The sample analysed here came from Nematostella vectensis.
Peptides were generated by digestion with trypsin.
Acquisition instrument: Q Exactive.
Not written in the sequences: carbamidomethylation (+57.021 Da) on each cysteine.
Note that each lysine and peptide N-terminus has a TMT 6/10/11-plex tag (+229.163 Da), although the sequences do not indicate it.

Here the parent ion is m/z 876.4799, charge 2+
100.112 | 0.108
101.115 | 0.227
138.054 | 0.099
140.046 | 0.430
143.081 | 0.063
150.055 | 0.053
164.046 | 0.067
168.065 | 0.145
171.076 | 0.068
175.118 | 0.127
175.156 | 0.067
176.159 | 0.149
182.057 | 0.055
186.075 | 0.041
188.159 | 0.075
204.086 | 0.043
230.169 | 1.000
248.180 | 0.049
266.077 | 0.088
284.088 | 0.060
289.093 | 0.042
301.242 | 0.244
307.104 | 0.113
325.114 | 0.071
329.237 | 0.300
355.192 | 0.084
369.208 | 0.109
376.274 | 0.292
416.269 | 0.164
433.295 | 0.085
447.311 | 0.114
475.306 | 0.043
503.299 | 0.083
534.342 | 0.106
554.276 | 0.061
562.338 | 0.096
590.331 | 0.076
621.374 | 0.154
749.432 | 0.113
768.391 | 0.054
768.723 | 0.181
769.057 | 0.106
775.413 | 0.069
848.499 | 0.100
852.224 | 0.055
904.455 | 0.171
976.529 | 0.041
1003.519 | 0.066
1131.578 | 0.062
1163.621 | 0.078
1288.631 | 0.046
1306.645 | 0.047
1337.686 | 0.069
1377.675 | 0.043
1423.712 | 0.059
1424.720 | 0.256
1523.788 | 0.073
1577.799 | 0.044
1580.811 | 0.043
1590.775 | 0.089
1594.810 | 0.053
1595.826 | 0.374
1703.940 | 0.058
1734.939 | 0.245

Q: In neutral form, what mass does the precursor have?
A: M = (m/z − 1.00728) × 2 = 1750.945 Da.

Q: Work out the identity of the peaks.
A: {"tag ion": 230.169, "a1": 301.242, "b1": 329.237, "y1": 376.274, "b2": 416.269, "y2": 447.311, "a3": 475.306, "b3": 503.299, "y3": 534.342, "a4": 562.338, "b4": 590.331, "y4": 621.374, "y5": 749.432, "b6": 775.413, "y6": 848.499, "b7": 904.455, "b8": 1003.519, "b9": 1131.578, "y12": 1423.712}

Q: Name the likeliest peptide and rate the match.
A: VSSSGQEVQSSAK (confidence 0.99)

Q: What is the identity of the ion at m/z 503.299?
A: The m/z 503.299 peak is b3, meaning the first 3 residues (VSS), charge 1+.

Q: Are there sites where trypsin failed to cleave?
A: None were missed.

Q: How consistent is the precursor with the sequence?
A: With a calculated m/z of 876.4806, the error comes to -0.8 ppm.

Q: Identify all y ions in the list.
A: y1, y2, y3, y4, y5, y6 and y12.